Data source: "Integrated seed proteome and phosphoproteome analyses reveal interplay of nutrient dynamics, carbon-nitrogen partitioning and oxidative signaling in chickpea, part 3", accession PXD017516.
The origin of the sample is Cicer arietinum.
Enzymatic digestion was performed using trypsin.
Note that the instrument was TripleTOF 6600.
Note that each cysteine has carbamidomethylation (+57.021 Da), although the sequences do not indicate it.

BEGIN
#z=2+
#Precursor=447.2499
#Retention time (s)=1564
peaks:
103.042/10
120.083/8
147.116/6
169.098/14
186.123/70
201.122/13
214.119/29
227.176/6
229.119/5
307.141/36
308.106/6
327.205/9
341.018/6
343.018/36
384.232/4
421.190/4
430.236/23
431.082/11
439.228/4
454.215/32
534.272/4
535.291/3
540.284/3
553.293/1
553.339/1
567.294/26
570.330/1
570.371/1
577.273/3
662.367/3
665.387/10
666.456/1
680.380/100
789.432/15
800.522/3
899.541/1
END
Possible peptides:
#1 NVIIFCK (95%)
PTMs: only the fixed ones; Chemical formula: C41H68N10O10S; Theoretical neutral mass: 892.4841 Da; Share of listed intensity explained: 65%; Bond coverage: 4 of 6; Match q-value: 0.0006; Species: Cicer arietinum; Precursor neutral mass: 892.485 Da; Order not shown by the fragments: N1-V2, C6-K7
Peak annotations:
  120.083 imm. F
  186.123 a2
  214.119 b2
  227.176 int II
  307.141 y2
  308.106 int FC
  327.205 b3
  421.190 int IFC
  454.215 y3
  534.272 int IIFC
  567.294 y4
  570.330 b5-NH3
  680.380 y5